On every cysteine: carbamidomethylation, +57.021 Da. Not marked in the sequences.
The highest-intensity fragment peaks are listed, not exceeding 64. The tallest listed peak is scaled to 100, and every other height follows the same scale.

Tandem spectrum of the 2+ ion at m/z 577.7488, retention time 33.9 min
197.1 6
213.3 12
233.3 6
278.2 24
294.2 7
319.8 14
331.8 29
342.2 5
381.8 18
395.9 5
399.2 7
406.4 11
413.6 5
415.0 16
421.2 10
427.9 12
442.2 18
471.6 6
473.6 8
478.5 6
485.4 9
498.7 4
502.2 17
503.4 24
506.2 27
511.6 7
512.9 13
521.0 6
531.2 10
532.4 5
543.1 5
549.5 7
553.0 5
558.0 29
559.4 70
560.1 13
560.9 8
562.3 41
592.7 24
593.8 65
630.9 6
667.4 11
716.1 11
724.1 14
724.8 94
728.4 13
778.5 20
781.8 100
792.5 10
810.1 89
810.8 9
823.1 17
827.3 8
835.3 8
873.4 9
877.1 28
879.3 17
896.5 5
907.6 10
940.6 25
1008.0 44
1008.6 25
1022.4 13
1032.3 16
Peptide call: MAEVMSEVMQ - probable
Modified residues: none | Molecular formula: C46H79N11O17S3 | Calculated mass: 1153.4818 Da | Error: +1.1 ppm | Protein: High-affinity zinc uptake system binding-protein ZnuA (znuA, A0A136WEP6) | Species: Anaerotignum neopropionicum | Order not fixed by the main ion series: M1-V4
Matched peaks:
- 278.2: y2+
- 506.2: y4+
- 562.3: b5+
- 724.1: y6+
- 778.5: b7+
- 1008.6: b9+

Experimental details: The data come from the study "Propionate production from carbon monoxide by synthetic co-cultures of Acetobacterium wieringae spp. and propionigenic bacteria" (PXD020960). Species in the dataset: Acetobacterium wieringae and Anaerotignum neopropionicum DSM 3847. Sample details: strain: Acetobacterium wieringae strain JM + Anaerotignum neopropionicum DSM 3847; material: cell pellet; treatment: carbon monoxide with 20 mM acetate; medium: basal medium with 1 mM formate, 0.1 g/L yeast extract, 20 mM acetate, CO/N2/CO2 (50:30:20) headspace; time: day 15; extract: SDS lysate, in-gel trypsin digest; fraction: gel slice 3. Proteins were digested with trypsin. MS/MS on LTQ Orbitrap, fragmentation by CID. Fragment masses are of low resolution, good to about 0.5 m/z.